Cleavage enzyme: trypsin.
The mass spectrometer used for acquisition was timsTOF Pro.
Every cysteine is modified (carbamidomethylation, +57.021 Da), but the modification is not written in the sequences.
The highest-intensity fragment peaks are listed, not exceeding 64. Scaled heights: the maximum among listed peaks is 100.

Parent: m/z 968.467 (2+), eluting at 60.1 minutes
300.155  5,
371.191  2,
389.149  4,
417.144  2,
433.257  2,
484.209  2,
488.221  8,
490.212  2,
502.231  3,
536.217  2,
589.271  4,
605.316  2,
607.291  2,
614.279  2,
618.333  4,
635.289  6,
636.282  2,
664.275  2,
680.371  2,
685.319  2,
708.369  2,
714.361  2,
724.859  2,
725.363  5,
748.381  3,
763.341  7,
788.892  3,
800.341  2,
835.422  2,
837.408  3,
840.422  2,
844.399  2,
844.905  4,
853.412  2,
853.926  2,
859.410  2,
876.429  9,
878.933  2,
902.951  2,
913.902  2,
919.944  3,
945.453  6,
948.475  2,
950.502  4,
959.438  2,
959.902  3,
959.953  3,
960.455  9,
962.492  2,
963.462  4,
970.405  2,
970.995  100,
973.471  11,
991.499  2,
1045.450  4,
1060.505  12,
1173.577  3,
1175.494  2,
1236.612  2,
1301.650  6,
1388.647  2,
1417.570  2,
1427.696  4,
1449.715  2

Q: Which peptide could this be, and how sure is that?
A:
  VMEQFQLSPEEWEKR (0.99)

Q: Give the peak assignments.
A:
m/z 389.15: internal MEQ
m/z 488.22: b4
m/z 536.22: internal MEQF
m/z 607.29: a5
m/z 618.33: y4
m/z 635.29: b5
m/z 724.86: y11 2+
m/z 763.34: b6
m/z 788.89: y12 2+
m/z 844.40: y13-H2O 2+
m/z 844.91: y13-NH3 2+
m/z 853.41: y13 2+
m/z 859.41: b7-NH3
m/z 876.43: b7
m/z 945.45: b8-H2O
m/z 959.95: p-NH3 2+
m/z 963.46: b8
m/z 973.47: y7
m/z 1060.51: b9
m/z 1173.58: y9
m/z 1301.65: y10